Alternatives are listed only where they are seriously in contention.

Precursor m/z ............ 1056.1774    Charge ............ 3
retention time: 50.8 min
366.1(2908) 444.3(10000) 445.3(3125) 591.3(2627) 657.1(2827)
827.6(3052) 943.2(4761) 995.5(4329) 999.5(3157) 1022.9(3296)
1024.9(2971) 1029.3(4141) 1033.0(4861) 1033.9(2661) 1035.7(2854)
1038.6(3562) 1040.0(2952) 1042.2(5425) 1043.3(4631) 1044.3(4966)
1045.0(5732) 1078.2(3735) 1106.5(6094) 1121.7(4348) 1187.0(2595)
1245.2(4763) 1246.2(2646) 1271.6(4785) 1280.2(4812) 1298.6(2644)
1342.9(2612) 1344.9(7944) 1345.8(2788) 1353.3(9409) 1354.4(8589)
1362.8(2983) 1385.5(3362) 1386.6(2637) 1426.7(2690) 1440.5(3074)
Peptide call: AAAGNVSGSQLQNNLNLESDSTSETSFPLSK (60%) or anything else (40%)
Labelled peaks: 444.3 y4 | 445.3 y4 M+1 | 591.3 y5 | 657.1 b14++ | 995.5 y9 | 1035.7 b21++ | 1042.2 y19++ | 1106.5 y20++ | 1245.2 b25++ | 1298.6 y12 | 1353.3 b27-H2O++ | 1385.5 y13 | 1386.6 y13 M+1

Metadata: Sample species: Mus musculus. Purity check of recombinant His-tagged mouse ISM1 (isthmin 1) protein by LC-MS, counting spectra and unique peptides. A single run of the purified protein. Sample details: material: purified recombinant protein (ISM1-His); genotype: recombinant His-tagged Ism1; method: LC-MS, 6220 time-of-flight. Digest: trypsin. Fragmentation mode: CID. Expect fragment mass errors of up to 0.5 m/z.